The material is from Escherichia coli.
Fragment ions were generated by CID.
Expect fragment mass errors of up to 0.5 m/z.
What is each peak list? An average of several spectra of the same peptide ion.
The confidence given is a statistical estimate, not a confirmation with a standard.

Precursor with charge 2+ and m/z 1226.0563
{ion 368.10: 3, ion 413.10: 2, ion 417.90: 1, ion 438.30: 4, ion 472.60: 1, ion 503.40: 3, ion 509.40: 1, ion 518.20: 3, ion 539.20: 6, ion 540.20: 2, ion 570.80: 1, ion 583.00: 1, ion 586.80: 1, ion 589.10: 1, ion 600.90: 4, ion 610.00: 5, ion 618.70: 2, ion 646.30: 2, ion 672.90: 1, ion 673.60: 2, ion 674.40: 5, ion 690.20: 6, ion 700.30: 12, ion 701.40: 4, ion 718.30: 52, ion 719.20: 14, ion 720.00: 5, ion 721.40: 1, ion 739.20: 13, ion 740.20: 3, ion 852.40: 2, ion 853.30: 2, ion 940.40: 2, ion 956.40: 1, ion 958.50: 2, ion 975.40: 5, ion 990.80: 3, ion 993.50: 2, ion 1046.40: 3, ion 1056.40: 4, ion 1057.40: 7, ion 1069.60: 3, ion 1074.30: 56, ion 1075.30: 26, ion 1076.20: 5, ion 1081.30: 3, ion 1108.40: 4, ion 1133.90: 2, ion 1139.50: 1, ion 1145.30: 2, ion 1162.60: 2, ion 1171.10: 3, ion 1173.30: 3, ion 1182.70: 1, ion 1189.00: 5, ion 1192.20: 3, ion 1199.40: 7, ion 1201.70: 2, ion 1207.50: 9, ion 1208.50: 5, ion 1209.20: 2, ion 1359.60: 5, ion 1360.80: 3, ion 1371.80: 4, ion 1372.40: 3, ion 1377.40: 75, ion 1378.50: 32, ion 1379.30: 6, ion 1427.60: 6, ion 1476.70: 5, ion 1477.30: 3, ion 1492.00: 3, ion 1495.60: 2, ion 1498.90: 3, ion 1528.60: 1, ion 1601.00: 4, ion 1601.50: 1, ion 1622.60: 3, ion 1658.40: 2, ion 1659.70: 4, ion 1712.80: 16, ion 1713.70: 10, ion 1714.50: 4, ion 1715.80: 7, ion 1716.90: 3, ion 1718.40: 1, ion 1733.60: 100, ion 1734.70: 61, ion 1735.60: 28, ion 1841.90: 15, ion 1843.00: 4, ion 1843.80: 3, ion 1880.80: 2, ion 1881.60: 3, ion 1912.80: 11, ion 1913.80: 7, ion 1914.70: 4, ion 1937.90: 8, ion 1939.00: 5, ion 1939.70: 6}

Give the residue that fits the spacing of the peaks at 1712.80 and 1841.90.
Between the peaks lies a gap of 129.10, matching glutamate (E), for which the residue mass is 129.04.

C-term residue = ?
Glycine [G].

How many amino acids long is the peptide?
Residues: 23.

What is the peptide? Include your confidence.
LAEVTGFPC[Carbamidomethyl]VPAEDLIEATSDC[Carbamidomethyl]G
Confidence: very strong

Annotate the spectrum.
539.20 (y5); 540.20 (y5 M+1); 610.00 (y6); 690.20 (a7); 700.30 (b7-H2O); 701.40 (b7-H2O M+1); 718.30 (b7); 719.20 (b7 M+1); 739.20 (y7); 740.20 (y7 M+1); 975.40 (b9); 1046.40 (a10); 1056.40 (b10-H2O); 1074.30 (b10); 1075.30 (b10 M+1); 1359.60 (y13-H2O); 1371.80 (b13); 1377.40 (y13); 1378.50 (y13 M+1); 1476.70 (y14); 1712.80 (b16); 1713.70 (b16 M+1); 1715.80 (y16-H2O); 1716.90 (y16-H2O M+1); 1733.60 (y16); 1734.70 (y16 M+1); 1841.90 (b17); 1843.00 (b17 M+1); 1912.80 (b18); 1913.80 (b18 M+1); 1937.90 (y18); 1939.00 (y18 M+1)

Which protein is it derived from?
Aspartate ammonia-lyase (aspA, P0AC38), residues 253 to 275.

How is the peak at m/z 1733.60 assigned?
m/z 1733.60 is y16: the last 16 residues (PCVPAEDLIEATSDCG), charge 1+.